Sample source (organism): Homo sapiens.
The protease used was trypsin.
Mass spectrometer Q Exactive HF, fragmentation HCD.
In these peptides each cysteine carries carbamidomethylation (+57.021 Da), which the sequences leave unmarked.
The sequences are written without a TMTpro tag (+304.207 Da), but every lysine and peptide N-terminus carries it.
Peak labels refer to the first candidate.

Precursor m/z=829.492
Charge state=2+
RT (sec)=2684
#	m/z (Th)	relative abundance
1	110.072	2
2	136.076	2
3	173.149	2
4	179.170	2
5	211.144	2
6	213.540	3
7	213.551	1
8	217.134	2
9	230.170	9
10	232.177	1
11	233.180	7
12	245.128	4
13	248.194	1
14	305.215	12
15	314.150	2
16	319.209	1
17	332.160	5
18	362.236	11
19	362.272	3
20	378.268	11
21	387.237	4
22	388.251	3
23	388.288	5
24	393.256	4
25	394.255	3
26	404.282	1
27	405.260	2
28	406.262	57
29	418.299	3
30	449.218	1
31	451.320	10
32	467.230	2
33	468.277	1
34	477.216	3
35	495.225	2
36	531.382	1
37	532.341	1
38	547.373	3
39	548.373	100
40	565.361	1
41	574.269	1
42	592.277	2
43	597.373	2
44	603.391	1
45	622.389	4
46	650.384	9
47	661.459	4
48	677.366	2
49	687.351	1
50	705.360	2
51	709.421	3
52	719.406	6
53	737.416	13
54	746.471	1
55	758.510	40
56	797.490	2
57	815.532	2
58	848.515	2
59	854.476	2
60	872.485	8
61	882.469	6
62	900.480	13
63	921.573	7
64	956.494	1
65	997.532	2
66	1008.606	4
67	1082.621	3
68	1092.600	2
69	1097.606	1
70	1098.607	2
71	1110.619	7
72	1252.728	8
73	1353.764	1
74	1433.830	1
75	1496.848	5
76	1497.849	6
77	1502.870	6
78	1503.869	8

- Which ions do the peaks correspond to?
  451.320 -> y1 +K | 548.373 -> y2 +P | 661.459 -> y3 +L | 758.510 -> y4 +P | 921.573 -> y5 +Y | 1008.606 -> y6 +S | 1252.728 -> y8 +PF | 406.262 -> b1 +T | 650.384 -> b3 +PF | 737.416 -> b4 +S | 900.480 -> b5 +Y | 997.532 -> b6 +P | 1110.619 -> b7 +L | 719.406 -> b4-H2O | 882.469 -> b5-H2O | 1092.600 -> b7-H2O | 378.268 -> a1 | 622.389 -> a3 | 709.421 -> a4 | 872.485 -> a5 | 1082.621 -> a7 | 211.144 -> internal PL | 217.134 -> internal PF-CO | 245.128 -> internal PF | 314.150 -> internal PFS-H2O | 332.160 -> internal PFS | 495.225 -> internal PFSY | 592.277 -> internal PFSYP | 705.360 -> internal PFSYPL | 136.076 -> imm. Y | 305.215 -> tag ion

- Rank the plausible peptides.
  * TPFSYPLPK - 0.99